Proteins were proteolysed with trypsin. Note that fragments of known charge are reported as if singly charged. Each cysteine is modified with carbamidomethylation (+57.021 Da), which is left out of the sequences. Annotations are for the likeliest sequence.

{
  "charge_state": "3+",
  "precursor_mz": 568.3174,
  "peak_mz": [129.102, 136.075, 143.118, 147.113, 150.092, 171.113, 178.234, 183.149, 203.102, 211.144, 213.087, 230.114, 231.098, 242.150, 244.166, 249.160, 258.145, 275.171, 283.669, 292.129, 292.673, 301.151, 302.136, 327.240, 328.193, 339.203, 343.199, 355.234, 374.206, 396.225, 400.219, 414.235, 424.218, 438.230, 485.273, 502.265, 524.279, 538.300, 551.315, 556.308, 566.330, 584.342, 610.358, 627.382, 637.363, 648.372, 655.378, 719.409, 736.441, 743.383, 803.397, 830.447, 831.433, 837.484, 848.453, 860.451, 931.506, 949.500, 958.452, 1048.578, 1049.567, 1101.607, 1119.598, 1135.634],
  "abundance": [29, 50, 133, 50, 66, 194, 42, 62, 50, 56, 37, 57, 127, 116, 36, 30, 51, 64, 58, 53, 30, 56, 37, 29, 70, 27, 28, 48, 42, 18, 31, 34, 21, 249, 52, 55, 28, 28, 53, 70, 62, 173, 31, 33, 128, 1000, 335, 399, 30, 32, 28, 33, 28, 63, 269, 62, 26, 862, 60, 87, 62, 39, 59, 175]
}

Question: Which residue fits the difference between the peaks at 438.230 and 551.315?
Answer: A residue mass of 113.084, that of leucine or isoleucine (L/I), matches the observed gap of 113.085.

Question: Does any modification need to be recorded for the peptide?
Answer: Modifications to report: none.

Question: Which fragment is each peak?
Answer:
147.113 y(1) +K
275.171 y(2) +Q
438.230 y(3) +Y
551.315 y(4) +I
648.372 y(5) +P
719.409 y(6) +A
848.453 y(7) +E
949.500 y(8) +T
1119.598 y(10) +AV
171.113 b(2) +VA
242.150 b(3) +A
355.234 b(4) +L
584.342 b(6) +TQ
655.378 b(7) +A
129.102 y(1)-H2O
258.145 y(2)-NH3
830.447 y(7)-H2O
831.433 y(7)-NH3
566.330 b(6)-H2O
637.363 b(7)-H2O
736.441 b(8)-H2O
837.484 b(9)-H2O
143.118 a(2)
327.240 a(4)
627.382 a(7)
183.149 internal-PI-CO
203.102 internal-TE-CO
211.144 internal-PI
213.087 internal-TE-H2O
230.114 internal-TQ
231.098 internal-TE
292.129 internal-YQ
301.151 internal-TQA
302.136 internal-TEA
343.199 internal-LTQ
374.206 internal-PIY
400.219 internal-TQAV
414.235 internal-ALTQ
502.265 internal-PIYQ
136.075 imm(Y)

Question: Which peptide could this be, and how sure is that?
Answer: VAALTQAVTEAPIYQK, 0.99

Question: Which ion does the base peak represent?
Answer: m/z 648.372 represents y(5), namely the last 5 residues (PIYQK), charge 1+.